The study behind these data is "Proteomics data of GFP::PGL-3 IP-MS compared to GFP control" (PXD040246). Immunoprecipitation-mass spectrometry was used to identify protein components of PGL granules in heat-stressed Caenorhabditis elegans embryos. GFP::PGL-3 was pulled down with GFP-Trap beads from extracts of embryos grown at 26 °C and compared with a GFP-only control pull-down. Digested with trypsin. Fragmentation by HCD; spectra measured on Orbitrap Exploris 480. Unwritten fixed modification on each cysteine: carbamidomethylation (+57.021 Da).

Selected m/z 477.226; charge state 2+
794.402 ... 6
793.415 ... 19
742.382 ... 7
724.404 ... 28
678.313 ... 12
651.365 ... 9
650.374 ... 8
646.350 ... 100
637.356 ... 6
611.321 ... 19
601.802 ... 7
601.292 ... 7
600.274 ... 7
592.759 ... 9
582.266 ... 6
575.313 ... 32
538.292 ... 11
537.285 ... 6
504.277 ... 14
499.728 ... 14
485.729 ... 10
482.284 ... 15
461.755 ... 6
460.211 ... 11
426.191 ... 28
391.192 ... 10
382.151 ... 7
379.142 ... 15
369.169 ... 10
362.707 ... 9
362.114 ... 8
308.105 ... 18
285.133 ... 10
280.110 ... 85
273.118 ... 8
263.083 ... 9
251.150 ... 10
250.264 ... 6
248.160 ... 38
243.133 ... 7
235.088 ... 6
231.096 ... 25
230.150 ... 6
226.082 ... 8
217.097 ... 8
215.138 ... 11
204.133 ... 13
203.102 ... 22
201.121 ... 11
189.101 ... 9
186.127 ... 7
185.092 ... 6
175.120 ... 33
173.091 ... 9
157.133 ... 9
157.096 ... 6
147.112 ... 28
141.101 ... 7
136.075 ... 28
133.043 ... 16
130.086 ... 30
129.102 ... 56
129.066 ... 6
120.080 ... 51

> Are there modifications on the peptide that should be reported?
None.

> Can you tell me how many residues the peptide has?
Residues: 8.

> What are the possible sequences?
- CFAALTDR | 0.90

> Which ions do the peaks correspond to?
  646.350 y6
  280.110 a2
  120.080 Imm-F
  175.120 y1
  575.313 y5
  793.415 y7
  308.105 b2
  133.043 a1
  379.142 b3
  504.277 y4
  391.192 y3
  273.118 y2-NH3

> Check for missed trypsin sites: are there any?
No, none.

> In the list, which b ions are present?
b2 and b3.

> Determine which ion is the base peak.
m/z 646.350: y6, the last 6 residues (AALTDR), charge 1+.